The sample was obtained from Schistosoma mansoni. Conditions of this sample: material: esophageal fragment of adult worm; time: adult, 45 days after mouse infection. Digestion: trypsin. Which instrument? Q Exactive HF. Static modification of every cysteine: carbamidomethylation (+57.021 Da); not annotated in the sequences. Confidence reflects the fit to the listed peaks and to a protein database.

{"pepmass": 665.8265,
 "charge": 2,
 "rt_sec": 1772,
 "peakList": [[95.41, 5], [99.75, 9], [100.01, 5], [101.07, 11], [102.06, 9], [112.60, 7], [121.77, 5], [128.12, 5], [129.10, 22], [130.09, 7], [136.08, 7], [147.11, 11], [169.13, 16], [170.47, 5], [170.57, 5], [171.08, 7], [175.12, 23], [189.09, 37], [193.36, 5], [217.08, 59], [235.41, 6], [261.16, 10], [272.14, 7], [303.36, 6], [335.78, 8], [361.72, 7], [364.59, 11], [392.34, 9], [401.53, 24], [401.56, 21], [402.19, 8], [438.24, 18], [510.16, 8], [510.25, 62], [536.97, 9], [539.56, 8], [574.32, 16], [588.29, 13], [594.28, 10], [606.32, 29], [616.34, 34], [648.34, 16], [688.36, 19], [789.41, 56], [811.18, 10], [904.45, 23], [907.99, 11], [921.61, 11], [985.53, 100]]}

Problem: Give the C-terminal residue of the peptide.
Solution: Lysine, i.e. K.

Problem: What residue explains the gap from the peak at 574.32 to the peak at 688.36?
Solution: The difference is 114.04, which corresponds to asparagine (N), residue mass 114.04.

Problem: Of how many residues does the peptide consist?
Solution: 12 amino acid residues.

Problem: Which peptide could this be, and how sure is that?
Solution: SEEPVTNAELNK (confident)

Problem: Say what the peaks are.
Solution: 102.06: imm(E), 129.10: y1-H2O+, 130.09: y1-NH3+, 147.11: y1+, 189.09: a2+, 217.08: b2+, 261.16: y2+, 574.32: y5+, 688.36: y6+, 789.41: y7+, 985.53: y9+

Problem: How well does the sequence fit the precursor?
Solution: The error is -2.1 ppm, given a calculated m/z of 665.8279.

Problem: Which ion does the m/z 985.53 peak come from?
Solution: The peak at m/z 985.53 is assigned to y9+, which represents the last 9 residues (PVTNAELNK), charge 1+.

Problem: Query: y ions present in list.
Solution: y1, y2, y5, y6, y7 and y9.